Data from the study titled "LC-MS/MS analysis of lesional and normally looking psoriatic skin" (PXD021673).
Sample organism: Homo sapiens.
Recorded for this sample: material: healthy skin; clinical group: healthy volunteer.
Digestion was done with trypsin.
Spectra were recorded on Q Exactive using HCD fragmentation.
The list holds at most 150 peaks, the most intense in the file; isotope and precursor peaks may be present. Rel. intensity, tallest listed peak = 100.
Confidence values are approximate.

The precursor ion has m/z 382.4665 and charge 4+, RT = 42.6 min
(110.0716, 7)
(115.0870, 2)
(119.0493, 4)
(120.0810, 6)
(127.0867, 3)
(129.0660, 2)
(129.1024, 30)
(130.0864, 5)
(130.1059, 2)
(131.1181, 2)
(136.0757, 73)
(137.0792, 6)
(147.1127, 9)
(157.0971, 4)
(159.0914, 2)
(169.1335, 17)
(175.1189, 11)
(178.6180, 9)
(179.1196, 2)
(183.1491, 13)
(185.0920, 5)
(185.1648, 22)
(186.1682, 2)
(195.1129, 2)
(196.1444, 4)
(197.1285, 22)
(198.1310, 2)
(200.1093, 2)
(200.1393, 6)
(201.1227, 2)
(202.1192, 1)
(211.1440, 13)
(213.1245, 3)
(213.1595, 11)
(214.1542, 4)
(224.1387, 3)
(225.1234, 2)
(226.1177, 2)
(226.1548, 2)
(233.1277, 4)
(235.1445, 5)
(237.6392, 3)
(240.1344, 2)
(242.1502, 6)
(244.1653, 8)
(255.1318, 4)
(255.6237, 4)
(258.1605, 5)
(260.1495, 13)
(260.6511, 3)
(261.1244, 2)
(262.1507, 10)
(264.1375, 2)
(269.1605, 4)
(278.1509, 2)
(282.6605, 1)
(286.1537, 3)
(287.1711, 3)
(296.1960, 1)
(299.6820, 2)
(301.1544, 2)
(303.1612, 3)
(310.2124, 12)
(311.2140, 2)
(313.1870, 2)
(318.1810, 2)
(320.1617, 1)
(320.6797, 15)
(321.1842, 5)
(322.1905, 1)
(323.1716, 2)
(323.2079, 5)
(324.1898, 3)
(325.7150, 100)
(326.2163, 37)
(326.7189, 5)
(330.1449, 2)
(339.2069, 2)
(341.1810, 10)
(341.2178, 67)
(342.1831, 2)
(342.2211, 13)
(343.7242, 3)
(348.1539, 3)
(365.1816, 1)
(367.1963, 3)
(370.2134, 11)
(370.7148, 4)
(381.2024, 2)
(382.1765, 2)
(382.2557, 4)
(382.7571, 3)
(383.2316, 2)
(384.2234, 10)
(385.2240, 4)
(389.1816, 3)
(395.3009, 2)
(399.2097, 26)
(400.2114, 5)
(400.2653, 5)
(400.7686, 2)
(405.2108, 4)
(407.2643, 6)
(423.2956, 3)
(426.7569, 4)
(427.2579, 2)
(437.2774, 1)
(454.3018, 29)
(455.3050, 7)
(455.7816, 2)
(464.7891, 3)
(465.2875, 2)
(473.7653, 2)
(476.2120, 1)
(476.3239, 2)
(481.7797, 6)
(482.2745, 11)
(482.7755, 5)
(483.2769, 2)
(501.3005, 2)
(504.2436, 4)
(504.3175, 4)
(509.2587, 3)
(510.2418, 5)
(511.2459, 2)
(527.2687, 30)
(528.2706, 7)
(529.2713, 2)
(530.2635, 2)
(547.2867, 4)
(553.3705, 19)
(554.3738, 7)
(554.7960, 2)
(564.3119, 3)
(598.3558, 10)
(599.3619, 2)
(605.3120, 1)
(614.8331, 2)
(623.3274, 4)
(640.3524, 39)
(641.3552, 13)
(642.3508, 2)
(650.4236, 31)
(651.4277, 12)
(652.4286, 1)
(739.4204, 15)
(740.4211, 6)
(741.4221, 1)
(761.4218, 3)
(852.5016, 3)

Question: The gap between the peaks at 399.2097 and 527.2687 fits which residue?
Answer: A residue mass of 128.0586, that of glutamine (Q), matches the observed gap of 128.0590.

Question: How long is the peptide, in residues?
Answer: It contains 13 residues.

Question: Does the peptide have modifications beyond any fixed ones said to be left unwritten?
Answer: Nope.

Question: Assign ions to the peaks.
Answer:
175.1189  y1 +R
262.1507  y2 +S
399.2097  y3 +H
200.1093  y3^2
527.2687  y4 +Q
264.1375  y4^2
640.3524  y5 +L
320.6797  y5^2
739.4204  y6 +V
370.2134  y6^2
852.5016  y7 +L
426.7569  y7^2
200.1393  b2 +AK
287.1711  b3 +S
384.2234  b4 +P
547.2867  b5 +Y
509.2587  y4-18
510.2418  y4-17
255.1318  y4-18^2
255.6237  y4-17^2
623.3274  y5-17
481.7797  y8-18^2
482.2745  y8-17^2
269.1605  b3-18
367.1963  b4-17
530.2635  b5-17
313.1870  int(KSP)
330.1449  int(SPY-18)
341.2178  int(QLV)
348.1539  int(SPY)
389.1816  int(PYQ)
405.2108  int(YQL)
454.3018  int(QLVL)
476.2120  int(SPYQ)
110.0716  imm H
136.0757  imm Y
137.0792  imm Y isotope
321.1842  y5^2 isotope
342.2211  int(QLV) isotope
370.7148  y6^2 isotope
385.2240  b4 isotope
400.2114  y3 isotope
427.2579  y7^2 isotope
455.3050  int(QLVL) isotope
482.7755  y8-17^2 isotope
483.2769  y8-17^2 2nd isotope
511.2459  y4-17 isotope
528.2706  y4 isotope
529.2713  y4 2nd isotope
641.3552  y5 isotope
740.4211  y6 isotope
741.4221  y6 2nd isotope

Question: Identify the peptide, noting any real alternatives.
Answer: AKSPYQLVLQHSR, confident, 99%

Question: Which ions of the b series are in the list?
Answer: b2, b3, b4 and b5.

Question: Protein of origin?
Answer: Transforming growth factor-beta-induced protein ig-h3 (TGFBI, Q15582), residues 26 to 38.

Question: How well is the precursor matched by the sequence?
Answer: The mass error is +0.3 ppm, as the calculated m/z is 382.4664.